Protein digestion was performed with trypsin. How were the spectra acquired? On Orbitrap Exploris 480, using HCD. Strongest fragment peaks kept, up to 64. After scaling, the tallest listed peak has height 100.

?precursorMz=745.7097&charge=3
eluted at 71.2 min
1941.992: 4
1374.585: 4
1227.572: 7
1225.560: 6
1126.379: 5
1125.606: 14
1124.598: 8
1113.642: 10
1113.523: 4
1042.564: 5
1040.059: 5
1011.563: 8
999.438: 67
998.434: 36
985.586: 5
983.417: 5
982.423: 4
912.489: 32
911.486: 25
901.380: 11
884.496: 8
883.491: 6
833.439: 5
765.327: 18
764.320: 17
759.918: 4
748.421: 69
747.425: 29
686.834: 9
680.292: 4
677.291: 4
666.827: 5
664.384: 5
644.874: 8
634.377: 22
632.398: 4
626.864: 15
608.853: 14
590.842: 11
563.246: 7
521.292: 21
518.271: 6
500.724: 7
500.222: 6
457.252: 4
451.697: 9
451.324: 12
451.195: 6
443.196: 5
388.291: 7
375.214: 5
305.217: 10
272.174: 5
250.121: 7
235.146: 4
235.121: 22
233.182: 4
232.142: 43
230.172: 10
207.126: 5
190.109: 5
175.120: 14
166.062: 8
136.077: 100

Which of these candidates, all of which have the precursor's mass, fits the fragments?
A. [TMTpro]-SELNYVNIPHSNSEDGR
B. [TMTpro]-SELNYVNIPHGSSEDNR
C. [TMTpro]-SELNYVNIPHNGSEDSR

Select A ([TMTpro]-SELNYVNIPHSNSEDGR).

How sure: confident, 99%
Ion assignments: 136.077 (imm(Y)); 748.421 (b4); 232.142 (y2); 998.434 (y9); 911.486 (b5); 235.121 (internal-PH); 634.377 (b3); 521.292 (b2); 764.320 (y7); 175.120 (y1); 901.380 (y8); 305.217 (intact tag); 1124.598 (b7); 563.246 (y5); 883.491 (a5); 451.195 (y8++); 1225.560 (y11); 207.126 (internal-PH-CO); 677.291 (y6)